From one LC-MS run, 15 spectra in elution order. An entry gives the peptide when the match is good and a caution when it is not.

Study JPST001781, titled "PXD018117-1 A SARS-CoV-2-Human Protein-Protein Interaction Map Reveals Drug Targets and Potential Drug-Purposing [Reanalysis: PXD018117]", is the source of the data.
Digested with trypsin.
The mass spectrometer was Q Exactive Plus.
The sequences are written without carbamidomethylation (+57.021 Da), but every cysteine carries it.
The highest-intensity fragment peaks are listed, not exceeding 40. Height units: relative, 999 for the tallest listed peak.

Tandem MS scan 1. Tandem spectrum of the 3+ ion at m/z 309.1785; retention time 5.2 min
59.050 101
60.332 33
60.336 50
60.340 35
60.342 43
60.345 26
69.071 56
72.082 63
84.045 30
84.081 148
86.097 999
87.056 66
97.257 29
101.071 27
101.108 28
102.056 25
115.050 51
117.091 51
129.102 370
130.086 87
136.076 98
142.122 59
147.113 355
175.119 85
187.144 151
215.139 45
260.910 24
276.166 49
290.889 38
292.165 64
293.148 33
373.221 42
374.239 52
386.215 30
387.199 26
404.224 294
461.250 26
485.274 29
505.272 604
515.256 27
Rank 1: none found
Neutral mass: 924.514 Da

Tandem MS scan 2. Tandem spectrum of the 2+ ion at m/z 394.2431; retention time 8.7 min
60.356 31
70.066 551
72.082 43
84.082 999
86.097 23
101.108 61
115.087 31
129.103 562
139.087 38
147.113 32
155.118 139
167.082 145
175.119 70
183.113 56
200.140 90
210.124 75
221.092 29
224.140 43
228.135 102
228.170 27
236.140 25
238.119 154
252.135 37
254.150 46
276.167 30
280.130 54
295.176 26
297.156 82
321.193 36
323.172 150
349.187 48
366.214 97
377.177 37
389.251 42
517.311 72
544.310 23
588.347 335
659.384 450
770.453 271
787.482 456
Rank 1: KAAQITR 99%
Error: +0.6 ppm
Share of listed intensity explained: 49%
Cleavages seen: 6 of 6
Neutral mass: 786.472 Da
Marked peaks: 84.082 [imm(K-NH3)] | 86.097 [imm(L/I)] | 101.108 [a1] | 175.119 [y1] | 183.113 [b2-NH3] | 200.140 [b2] | 254.150 [b3-NH3] | 276.167 [y2] | 321.193 [y6-H2O(2+)] | 389.251 [y3] | 517.311 [y4] | 588.347 [y5] | 659.384 [y6] | 787.482 [parent]

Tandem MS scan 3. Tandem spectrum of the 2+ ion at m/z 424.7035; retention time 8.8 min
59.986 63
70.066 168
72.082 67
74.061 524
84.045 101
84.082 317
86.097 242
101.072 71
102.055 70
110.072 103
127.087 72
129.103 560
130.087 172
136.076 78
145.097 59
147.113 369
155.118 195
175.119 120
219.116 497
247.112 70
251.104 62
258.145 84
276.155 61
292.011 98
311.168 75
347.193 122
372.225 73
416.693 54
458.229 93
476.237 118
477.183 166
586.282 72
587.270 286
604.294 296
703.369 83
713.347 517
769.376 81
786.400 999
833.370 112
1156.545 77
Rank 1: EKDEAEK 70%; alternatively KEDEAEK 15%; alternatively other 15%
Neutral mass: 847.392 Da
Marked peaks (best match): 84.045 [imm(E-H2O)] | 84.082 [imm(K-NH3)] | 102.055 [a1] | 129.103 [y1-H2O] | 130.087 [y1-NH3] | 147.113 [y1] | 258.145 [b2] | 276.155 [y2] | 347.193 [y3] | 458.229 [y4-H2O] | 476.237 [y4]

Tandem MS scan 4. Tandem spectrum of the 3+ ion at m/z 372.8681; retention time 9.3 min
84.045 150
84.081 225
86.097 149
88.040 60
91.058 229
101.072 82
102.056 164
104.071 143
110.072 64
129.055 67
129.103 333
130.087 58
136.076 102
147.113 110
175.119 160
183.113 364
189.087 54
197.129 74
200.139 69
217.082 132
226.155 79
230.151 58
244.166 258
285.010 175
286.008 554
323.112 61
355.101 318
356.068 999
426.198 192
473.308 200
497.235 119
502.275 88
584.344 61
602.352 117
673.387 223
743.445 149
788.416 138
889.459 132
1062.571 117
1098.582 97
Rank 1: QVTDAETKPK 99%
Error: +0.2 ppm
Share of listed intensity explained: 40%
Cleavages seen: 7 of 9
Neutral mass: 1115.582 Da
Marked peaks: 84.045 [imm(E-H2O)] | 84.081 [imm(K-NH3)] | 88.040 [imm(D)] | 101.072 [a1] | 102.056 [imm(E)] | 129.103 [y1-H2O] | 130.087 [y1-NH3] | 147.113 [y1] | 200.139 [a2] | 226.155 [y2-H2O] | 244.166 [y2] | 426.198 [b4-H2O] | 473.308 [y4] | 497.235 [b5-H2O] | 584.344 [y5-H2O] | 602.352 [y5] | 673.387 [y6] | 788.416 [y7] | 889.459 [y8]

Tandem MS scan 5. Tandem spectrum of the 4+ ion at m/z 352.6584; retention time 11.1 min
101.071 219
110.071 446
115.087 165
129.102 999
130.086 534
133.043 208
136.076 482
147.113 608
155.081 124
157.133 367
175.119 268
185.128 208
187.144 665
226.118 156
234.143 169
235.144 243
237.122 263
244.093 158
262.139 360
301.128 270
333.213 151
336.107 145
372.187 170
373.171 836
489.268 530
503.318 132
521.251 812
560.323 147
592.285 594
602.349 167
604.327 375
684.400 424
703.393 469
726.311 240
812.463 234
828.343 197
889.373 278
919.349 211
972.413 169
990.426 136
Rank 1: TYHYHCGVQDK 90%
Error: +0.5 ppm
Share of listed intensity explained: 44%
Cleavages seen: 3 of 10
Neutral mass: 1406.604 Da
Marked peaks: 101.071 [imm(Q)] | 110.071 [imm(H)] | 129.102 [y1-H2O] | 130.086 [y1-NH3] | 133.043 [imm(C(cam))] | 136.076 [imm(Y)] | 147.113 [y1] | 237.122 [a2] | 262.139 [y2] | 372.187 [y3-H2O] | 373.171 [y3-NH3] | 489.268 [y4] | 919.349 [b7]

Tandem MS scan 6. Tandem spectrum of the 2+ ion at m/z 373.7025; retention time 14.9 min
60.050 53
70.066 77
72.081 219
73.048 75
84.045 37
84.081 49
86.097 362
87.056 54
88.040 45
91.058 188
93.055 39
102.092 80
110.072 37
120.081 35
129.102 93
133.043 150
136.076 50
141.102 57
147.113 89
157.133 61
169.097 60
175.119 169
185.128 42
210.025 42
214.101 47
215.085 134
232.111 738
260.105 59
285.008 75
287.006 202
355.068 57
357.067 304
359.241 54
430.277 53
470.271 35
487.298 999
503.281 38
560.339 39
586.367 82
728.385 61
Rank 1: CVGAALR 99%
Error: -0.1 ppm
Share of listed intensity explained: 59%
Cleavages seen: 5 of 6
Neutral mass: 745.390 Da
Marked peaks: 72.081 [imm(V)] | 86.097 [imm(L/I)] | 133.043 [a1] | 157.133 [int. AL-CO] | 175.119 [y1] | 185.128 [int. AL] | 232.111 [a2] | 260.105 [b2] | 359.241 [y3] | 430.277 [y4] | 470.271 [y5-NH3] | 487.298 [y5] | 586.367 [y6]

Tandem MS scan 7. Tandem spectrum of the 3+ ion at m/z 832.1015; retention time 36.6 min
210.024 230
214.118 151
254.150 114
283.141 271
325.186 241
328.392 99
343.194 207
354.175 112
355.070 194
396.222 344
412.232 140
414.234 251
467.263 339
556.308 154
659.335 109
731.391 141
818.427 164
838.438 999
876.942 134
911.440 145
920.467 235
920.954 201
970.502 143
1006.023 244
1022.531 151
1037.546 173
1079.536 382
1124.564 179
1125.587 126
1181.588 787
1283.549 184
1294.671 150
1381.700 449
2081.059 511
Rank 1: AAASLAAVSGTAAASLGSAQPTDLGAHK 90%
Error: +0.1 ppm
Share of listed intensity explained: 65%
Cleavages seen: 12 of 27
Neutral mass: 2493.283 Da
Marked peaks: 214.118 [b3] | 283.141 [b4-H2O] | 343.194 [int. AASL] | 396.222 [b5-H2O] | 412.232 [y4] | 414.234 [b5] | 467.263 [b6-H2O] | 556.308 [b7] | 838.438 [y8] | 876.942 [y19(2+)] | 920.467 [y20(2+)] | 1037.546 [y10] | 1124.564 [y11] | 1181.588 [y12] | 1294.671 [y13] | 1381.700 [y14] | 2081.059 [y23]

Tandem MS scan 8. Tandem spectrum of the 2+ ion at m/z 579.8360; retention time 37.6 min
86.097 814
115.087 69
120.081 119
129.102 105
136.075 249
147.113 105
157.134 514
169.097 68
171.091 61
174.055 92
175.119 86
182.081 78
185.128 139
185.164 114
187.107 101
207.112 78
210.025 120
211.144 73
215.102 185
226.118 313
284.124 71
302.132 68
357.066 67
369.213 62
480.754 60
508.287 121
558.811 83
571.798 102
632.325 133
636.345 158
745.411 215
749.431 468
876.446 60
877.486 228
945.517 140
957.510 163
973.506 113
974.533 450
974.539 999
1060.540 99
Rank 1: AIPQLQGYLR 95%
Error: +1.5 ppm
Share of listed intensity explained: 59%
Cleavages seen: 6 of 9
Neutral mass: 1157.657 Da
Marked peaks: 86.097 [imm(L/I)] | 136.075 [imm(Y)] | 157.134 [a2] | 175.119 [y1] | 185.128 [b2] | 211.144 [int. IP] | 226.118 [int. PQ] | 508.287 [y4] | 636.345 [y5] | 749.431 [y6] | 877.486 [y7] | 957.510 [y8-NH3] | 974.539 [y8]

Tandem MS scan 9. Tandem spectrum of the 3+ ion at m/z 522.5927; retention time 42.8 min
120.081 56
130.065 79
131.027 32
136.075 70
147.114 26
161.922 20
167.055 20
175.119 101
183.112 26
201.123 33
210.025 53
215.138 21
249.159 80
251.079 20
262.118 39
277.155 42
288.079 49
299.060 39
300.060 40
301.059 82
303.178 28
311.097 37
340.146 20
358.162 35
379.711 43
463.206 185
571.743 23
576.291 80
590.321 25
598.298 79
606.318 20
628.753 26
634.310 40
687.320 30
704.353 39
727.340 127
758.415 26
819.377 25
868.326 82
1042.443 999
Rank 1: YIIDELDQICQR 99%
Error: +0.5 ppm
Share of listed intensity explained: 26%
Cleavages seen: 8 of 11
Neutral mass: 1564.756 Da
Marked peaks: 136.075 [imm(Y)] | 175.119 [y1] | 249.159 [a2] | 277.155 [b2] | 303.178 [y2] | 358.162 [int. IDE] | 463.206 [y3] | 576.291 [y4] | 634.310 [b5] | 687.320 [y5-NH3] | 704.353 [y5] | 819.377 [y6]

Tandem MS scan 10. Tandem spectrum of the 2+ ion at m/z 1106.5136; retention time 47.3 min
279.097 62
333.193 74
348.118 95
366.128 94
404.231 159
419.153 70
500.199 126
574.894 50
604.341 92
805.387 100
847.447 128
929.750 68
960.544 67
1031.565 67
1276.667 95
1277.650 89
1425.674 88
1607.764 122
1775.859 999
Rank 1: no reliable match
Neutral mass: 2211.013 Da

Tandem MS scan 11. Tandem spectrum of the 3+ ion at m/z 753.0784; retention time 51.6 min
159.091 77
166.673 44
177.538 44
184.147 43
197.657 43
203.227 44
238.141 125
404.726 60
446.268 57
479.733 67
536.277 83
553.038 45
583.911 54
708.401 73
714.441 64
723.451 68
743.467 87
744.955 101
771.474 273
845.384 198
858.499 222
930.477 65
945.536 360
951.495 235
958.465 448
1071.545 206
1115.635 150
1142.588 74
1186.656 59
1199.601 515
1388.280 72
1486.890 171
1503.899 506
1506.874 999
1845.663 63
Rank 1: RLMEEEGILAGISSGAAVAAALK 90%
Error: -0.6 ppm
Share of listed intensity explained: 47%
Cleavages seen: 9 of 22
Neutral mass: 2256.213 Da
Marked peaks: 479.733 [b8(2+)] | 536.277 [b9(2+)] | 714.441 [y8] | 771.474 [y9] | 845.384 [b7] | 858.499 [y10] | 945.536 [y11] | 958.465 [b8] | 1071.545 [b9] | 1115.635 [y13] | 1142.588 [b10] | 1186.656 [y14] | 1199.601 [b11]

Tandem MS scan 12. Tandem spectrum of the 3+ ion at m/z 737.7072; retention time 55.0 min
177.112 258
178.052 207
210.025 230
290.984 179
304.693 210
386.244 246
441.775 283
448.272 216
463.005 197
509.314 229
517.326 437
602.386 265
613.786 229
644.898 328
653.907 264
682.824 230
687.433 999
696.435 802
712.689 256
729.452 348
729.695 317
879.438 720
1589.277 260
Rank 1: no peptide assigned
Neutral mass: 2210.100 Da

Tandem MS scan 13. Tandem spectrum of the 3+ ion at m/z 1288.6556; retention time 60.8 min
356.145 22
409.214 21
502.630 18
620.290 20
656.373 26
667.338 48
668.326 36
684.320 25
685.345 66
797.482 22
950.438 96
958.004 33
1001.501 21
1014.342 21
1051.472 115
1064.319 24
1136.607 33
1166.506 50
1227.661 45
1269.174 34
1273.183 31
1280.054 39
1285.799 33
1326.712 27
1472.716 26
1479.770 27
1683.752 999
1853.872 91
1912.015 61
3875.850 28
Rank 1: EAVGTNLPLQLGFSTGVNLVAVPTGYVDTPNNTDFSR 60%; alternatively other 40%
Neutral mass: 3862.945 Da
Marked peaks: 409.214 [y3] | 656.373 [int. PLQLGF] | 667.338 [b7-H2O] | 668.326 [b7-NH3] | 685.345 [b7] | 950.438 [y8] | 1051.472 [y9] | 1166.506 [y10] | 1683.752 [y15] | 1853.872 [y17] | 1912.015 [b19]

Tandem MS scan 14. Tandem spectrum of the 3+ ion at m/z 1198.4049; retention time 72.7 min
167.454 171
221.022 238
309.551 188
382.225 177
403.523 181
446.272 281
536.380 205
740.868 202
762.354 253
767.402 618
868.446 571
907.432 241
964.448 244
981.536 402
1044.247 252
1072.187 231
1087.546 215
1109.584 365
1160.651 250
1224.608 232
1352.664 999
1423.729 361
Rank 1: not identified
Neutral mass: 3592.193 Da

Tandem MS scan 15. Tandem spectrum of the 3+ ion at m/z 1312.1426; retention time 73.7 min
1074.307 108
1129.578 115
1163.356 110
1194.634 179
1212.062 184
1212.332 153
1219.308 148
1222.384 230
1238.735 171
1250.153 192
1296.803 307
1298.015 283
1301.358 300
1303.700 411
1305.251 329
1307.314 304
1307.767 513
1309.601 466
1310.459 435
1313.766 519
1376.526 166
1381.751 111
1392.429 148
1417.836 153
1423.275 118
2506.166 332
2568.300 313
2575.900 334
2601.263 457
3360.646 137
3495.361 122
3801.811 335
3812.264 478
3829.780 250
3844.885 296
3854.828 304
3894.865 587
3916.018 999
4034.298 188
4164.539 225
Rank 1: none found
Neutral mass: 3933.406 Da